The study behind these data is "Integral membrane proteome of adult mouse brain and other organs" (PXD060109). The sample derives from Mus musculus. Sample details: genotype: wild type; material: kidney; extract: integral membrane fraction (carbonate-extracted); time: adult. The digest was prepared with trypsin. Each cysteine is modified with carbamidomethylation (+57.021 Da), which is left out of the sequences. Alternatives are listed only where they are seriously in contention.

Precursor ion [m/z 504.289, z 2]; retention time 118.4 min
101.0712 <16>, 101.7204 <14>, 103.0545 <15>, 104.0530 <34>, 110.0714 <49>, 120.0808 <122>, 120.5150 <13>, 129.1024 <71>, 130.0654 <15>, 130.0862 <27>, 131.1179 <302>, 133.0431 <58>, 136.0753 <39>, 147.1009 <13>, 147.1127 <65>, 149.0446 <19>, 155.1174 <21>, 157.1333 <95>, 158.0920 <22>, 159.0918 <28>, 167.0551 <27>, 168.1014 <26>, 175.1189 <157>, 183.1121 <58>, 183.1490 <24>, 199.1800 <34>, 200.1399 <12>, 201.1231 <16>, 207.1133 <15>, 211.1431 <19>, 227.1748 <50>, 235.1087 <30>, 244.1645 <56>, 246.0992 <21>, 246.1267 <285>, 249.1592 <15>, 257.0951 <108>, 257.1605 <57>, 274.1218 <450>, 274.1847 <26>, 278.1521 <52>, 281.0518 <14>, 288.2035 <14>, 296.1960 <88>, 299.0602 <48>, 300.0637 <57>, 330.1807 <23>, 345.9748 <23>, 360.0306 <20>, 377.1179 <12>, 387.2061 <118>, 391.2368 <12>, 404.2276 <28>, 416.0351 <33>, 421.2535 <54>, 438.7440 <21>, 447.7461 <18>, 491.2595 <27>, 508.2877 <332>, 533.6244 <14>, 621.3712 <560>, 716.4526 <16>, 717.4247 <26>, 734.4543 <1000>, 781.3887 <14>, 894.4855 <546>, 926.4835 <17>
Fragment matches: 175.1189 [y1], 274.1847 [y2], 421.2535 [y3], 508.2877 [y4], 621.3712 [y5], 734.4543 [y6], 894.4855 [y7], 447.7461 [y7++], 274.1218 [b2], 387.2061 [b3], 158.0920 [y1-NH3], 257.1605 [y2-NH3], 404.2276 [y3-NH3], 491.2595 [y4-NH3], 717.4247 [y6-NH3], 438.7440 [y7-H2O++], 246.1267 [a2], 183.1121 [LS-H2O internal], 199.1800 [LL-CO internal], 201.1231 [LS internal], 207.1133 [SF-CO internal], 227.1748 [LL internal], 235.1087 [SF internal], 120.0808 [immonium F], 133.0431 [immonium C(cam)]
ID: ICLLSFVR (confidence 0.99)
Formula: C46H78N12O11S
Intensity explained: 72%
Bonds covered: 7 of 7
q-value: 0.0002
Source protein: Solute carrier family 22 member 19 (Slc22a19, Q8VCA0)
Residues: 350-357
Residues whose order the peaks leave open: none